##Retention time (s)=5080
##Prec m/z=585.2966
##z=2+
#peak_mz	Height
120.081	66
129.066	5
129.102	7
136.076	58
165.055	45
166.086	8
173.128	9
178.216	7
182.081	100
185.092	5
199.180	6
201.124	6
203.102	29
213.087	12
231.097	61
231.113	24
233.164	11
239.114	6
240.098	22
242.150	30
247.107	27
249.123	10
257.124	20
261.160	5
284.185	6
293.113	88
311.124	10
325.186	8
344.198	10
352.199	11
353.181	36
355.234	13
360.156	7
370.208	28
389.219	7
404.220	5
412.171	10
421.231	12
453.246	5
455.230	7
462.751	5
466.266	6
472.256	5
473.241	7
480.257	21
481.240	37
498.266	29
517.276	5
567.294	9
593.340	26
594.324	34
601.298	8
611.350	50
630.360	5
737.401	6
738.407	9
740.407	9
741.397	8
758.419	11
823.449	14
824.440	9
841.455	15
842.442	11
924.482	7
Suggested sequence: QQLQLFTEY
Confidence: 0.99
Molecular formula: C54H80N12O17
Monoisotopic mass: 1168.5764 Da
Explained intensity: 76%
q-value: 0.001
Protein's organism: Homo sapiens
Neutral mass: 1168.579 Da
Order not shown by the fragments: none
Annotated peaks: immonium F 120.081, immonium Y 136.076, y1 182.081, int TE-CO 203.102, int TE-H2O 213.087, int TE 231.097, int FT-H2O 231.113, int LF-CO 233.164, b2-H2O 239.114, b2-NH3 240.098, int QL 242.150, int FT 249.123, b2 257.124, int LF 261.160, y2-H2O 293.113, y2 311.124, b3-H2O 352.199, b3-NH3 353.181, int LQL 355.234, b3 370.208, int QLF 389.219, y3 412.171, b4-H2O 480.257, b4-NH3 481.240, b4 498.266, b5-H2O 593.340, b5-NH3 594.324, b5 611.350, b6-H2O 740.407, b6-NH3 741.397, b6 758.419, b7-H2O 841.455, b7-NH3 842.442

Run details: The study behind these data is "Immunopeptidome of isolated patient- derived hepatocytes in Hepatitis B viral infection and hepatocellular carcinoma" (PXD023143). The sample was prepared from Homo sapiens. Conditions of this sample: extract: HLA-I bound peptides (immunoprecipitation). The analysis was done without digesting the sample with a protease. Fragmentation was carried out by HCD, with Orbitrap Fusion Lumos as the instrument.